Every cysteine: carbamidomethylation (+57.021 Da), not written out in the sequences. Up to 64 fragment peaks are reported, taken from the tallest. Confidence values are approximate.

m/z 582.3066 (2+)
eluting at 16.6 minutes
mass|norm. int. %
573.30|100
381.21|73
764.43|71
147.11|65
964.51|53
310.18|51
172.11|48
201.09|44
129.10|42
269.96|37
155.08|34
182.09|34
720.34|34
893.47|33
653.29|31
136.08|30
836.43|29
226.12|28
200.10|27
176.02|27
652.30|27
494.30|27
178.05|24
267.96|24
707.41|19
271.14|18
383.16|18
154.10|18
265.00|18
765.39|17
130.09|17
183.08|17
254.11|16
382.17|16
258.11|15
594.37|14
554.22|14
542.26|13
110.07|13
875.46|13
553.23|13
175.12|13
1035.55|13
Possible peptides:
  QAAEGNVIAYK [0.99]
Calculated monoisotopic mass: 1162.5982 Da
Explained intensity: 77%
Precursor neutral mass: 1162.599 Da
Residues whose order the peaks leave open: N6-V7
Fragment ions:
  573.30 precursor-18^2+
  381.21 y3
  764.43 y7
  147.11 y1
  964.51 y9
  310.18 y2
  172.11 a2
  201.09 int AE
  129.10 y1-18
  182.09 b2-18
  893.47 y8
  653.29 b7-17
  136.08 imm(Y)
  836.43 b9-18
  200.10 b2
  652.30 b7-18
  494.30 y4
  707.41 y6
  271.14 b3
  383.16 b4-17
  765.39 b8-18
  130.09 y1-17
  183.08 b2-17
  254.11 b3-17
  382.17 b4-18
  258.11 int AEG
  554.22 b6-17
  875.46 y8-18
  553.23 b6-18
  1035.55 y10

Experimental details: Peptides were generated by digestion with trypsin. Data were collected on Orbitrap Astral.